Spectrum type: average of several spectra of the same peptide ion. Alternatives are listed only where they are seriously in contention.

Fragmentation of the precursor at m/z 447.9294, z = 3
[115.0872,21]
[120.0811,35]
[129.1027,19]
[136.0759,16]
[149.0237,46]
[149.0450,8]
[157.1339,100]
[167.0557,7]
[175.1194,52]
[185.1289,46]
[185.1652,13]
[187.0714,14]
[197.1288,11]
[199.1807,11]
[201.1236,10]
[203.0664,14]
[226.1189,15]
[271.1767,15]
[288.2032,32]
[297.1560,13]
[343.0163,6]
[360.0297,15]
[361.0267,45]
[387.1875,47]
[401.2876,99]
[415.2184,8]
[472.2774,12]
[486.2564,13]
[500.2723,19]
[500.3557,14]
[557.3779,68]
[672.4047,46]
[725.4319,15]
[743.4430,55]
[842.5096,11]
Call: AISDLVADGVLIR, almost certain
Calculated monoisotopic mass: 1340.7664 Da; Bond coverage: 10 of 12; Species: Escherichia coli
Peak annotations:
[115.0872,21] = n/a
[120.0811,35] = n/a
[129.1027,19] = n/a
[136.0759,16] = n/a
[149.0237,46] = n/a
[149.0450,8] = n/a
[157.1339,100] = a2
[167.0557,7] = n/a
[175.1194,52] = y1
[185.1289,46] = b2
[185.1652,13] = n/a
[187.0714,14] = int. AD
[197.1288,11] = n/a
[199.1807,11] = n/a
[201.1236,10] = int. IS
[203.0664,14] = int. SD
[226.1189,15] = n/a
[271.1767,15] = y2-NH3
[288.2032,32] = y2
[297.1560,13] = n/a
[343.0163,6] = n/a
[360.0297,15] = n/a
[361.0267,45] = n/a
[387.1875,47] = b4
[401.2876,99] = y3
[415.2184,8] = int. SDLV
[472.2774,12] = a5
[486.2564,13] = n/a
[500.2723,19] = b5
[500.3557,14] = y4
[557.3779,68] = y5
[672.4047,46] = y6
[725.4319,15] = y7-H2O
[743.4430,55] = y7
[842.5096,11] = y8

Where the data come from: The material is from Escherichia coli. Acquired with HCD fragmentation.